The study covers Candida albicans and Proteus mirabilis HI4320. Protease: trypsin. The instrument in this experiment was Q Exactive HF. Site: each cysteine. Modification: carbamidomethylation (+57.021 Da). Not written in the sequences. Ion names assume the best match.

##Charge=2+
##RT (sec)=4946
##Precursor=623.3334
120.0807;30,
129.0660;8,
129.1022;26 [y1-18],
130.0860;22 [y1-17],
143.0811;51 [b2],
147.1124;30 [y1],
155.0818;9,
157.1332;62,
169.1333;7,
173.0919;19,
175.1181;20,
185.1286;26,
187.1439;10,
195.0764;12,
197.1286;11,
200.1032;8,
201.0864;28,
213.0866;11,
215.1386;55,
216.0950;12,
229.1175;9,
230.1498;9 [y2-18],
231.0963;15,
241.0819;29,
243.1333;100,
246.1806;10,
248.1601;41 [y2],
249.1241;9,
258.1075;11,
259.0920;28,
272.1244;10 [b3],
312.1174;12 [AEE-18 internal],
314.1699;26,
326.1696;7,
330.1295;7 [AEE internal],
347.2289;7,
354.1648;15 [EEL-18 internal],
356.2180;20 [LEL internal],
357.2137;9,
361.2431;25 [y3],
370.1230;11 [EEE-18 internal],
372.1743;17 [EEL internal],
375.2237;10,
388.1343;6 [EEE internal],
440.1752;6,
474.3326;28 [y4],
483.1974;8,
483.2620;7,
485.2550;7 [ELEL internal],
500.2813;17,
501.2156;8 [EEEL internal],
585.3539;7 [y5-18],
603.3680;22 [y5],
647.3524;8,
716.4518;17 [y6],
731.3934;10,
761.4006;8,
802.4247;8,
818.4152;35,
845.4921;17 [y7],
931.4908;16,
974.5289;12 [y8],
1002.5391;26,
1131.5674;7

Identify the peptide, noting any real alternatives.
AAEEELELLTK
P(correct): 99%
Close rivals: nothing close
Apparently also in the isolation window: IEALGNFPVER, 2+, precursor 622.83. Ions: y1 175.1181 | b2 243.1333 | b3 314.1699 | y4 500.2813 | y5 647.3524 | y7 818.4152 | y8 931.4908 | y9 1002.5391